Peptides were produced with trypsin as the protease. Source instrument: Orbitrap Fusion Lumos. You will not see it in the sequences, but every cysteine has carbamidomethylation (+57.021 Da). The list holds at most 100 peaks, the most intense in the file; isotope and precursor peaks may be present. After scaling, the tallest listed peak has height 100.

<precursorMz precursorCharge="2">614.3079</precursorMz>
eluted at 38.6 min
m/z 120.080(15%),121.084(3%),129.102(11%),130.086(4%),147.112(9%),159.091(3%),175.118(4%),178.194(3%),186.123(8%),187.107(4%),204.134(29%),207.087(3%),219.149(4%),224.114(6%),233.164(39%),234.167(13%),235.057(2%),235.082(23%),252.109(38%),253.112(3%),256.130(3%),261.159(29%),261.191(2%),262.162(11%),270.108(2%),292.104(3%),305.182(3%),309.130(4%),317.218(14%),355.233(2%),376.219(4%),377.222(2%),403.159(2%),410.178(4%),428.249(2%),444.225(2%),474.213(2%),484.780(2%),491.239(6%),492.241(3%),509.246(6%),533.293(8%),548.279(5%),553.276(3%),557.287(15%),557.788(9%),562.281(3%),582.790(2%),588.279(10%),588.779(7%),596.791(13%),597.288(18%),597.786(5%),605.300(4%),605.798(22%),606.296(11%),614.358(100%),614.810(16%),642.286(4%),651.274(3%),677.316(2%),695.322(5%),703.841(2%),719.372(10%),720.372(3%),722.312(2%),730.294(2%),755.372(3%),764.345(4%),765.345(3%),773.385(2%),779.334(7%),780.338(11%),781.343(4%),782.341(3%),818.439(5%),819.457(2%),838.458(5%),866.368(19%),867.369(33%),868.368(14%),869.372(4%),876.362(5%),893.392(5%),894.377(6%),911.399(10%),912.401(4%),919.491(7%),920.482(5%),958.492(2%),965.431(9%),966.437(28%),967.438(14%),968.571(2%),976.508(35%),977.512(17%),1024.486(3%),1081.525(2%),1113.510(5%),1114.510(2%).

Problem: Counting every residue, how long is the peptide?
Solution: It contains 11 residues.

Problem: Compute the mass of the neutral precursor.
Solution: The m/z less the proton mass (1.00728), all multiplied by 2, is 1226.601 Da.

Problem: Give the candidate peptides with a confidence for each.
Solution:
1. NHGTVWSEIGK (prob. 0.99)

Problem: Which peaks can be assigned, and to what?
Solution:
mz,ion
252.109,b2
976.508,y9
204.134,y2
235.082,b2-NH3
605.798,p-NH3++
977.512,y9 M+1
557.287,y10++
317.218,y3
606.296,p-NH3++ M+1
129.102,y1-H2O
911.399,b8
719.372,y6
147.112,y1
557.788,y10++ M+1
186.123,y2-H2O
533.293,y5
919.491,y8
224.114,a2
491.239,b5-H2O
894.377,b8-NH3
509.246,b5
818.439,y7
893.392,b8-H2O
548.279,y10-H2O++
695.322,b6
130.086,y1-NH3
410.178,b4
309.130,b3
912.401,b8 M+1
605.300,p-H2O++
187.107,y2-NH3
764.345,b7-H2O
1024.486,b9
253.112,b2 M+1
720.372,y6 M+1
765.345,b7-H2O M+1
292.104,b3-NH3
492.241,b5-H2O M+1
159.091,imm. W
444.225,int GTVW
428.249,y4-H2O
958.492,y9-H2O
677.316,b6-H2O
403.159,int WSE
Further peaks fit a co-eluting peptide: LFVSGACDASAK [z=2] - b2 261.159, y3 305.182, y4 376.219, y6 651.274, y7 722.312, y8 779.334, y9 866.368, y10 965.431